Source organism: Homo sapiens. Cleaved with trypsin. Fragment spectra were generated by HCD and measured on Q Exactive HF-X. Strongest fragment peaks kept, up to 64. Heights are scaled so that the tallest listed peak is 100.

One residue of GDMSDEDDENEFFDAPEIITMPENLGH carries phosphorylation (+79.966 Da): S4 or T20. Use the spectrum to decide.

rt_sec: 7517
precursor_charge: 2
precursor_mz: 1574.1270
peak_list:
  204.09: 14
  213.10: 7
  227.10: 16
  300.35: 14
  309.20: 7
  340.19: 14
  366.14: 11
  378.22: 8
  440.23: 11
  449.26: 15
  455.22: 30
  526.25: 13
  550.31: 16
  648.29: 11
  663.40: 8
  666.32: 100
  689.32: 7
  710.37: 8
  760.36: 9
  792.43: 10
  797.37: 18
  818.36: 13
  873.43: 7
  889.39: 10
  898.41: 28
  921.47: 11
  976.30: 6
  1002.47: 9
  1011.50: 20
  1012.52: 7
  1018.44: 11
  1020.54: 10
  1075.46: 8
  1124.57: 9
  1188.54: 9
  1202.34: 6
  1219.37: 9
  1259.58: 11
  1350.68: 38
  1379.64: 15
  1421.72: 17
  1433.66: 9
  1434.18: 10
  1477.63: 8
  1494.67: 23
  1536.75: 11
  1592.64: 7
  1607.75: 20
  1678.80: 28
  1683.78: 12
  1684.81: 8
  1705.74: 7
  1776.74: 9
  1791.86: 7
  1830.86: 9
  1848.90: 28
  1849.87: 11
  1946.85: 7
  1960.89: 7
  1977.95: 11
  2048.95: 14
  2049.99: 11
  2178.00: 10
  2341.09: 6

Checked against y8 at 898.41, y9 at 1011.50 and y12 at 1350.68: S4 fits, no fit for T20. GDMS[Phospho]DEDDENEFFDAPEIITMPENLGH, modified at S4.

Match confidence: 90%
Identified fragments: [(213.10, "y2"), (340.19, "internal PEI"), (440.23, "y4"), (666.32, "y6"), (760.36, "y14-NH3^2"), (797.37, "y7"), (898.41, "y8"), (976.30, "b9-H3PO4"), (1011.50, "y9"), (1124.57, "y10"), (1219.37, "b11-H3PO4"), (1350.68, "y12"), (1421.72, "y13"), (1536.75, "y14"), (1830.86, "y16")]